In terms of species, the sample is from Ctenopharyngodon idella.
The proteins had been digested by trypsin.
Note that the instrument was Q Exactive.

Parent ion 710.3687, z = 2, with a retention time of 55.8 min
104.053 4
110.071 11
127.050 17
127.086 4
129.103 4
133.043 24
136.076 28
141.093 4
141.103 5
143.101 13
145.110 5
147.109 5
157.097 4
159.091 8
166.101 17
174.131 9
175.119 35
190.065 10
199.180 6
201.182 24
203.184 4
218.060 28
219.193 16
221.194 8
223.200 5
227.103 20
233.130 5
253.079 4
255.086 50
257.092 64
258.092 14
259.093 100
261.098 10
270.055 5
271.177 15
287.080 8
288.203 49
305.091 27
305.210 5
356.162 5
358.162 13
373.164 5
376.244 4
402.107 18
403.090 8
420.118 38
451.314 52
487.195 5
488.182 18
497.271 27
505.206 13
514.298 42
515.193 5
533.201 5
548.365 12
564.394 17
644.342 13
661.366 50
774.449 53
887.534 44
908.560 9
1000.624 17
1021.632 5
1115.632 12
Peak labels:
y1: 175.119
y2: 288.203
y4: 514.298
y5: 661.366
y6: 774.449
y7: 887.534
y8: 1000.624
b2: 218.060
b3: 305.091
b4: 420.118
b5: 533.201
y2-NH3: 271.177
y4-NH3: 497.271
y5-NH3: 644.342
b3-H2O: 287.080
b4-H2O: 402.107
b5-H2O: 515.193
a1: 133.043
a2: 190.065
a5: 505.206
internal PE: 227.103
Potential peptides:
  C(cam)GSDLLIFPELR [0.99]
Modifications: carbamidomethylation on C1
Intensity explained: 46%
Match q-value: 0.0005
Species: Ctenopharyngodon idella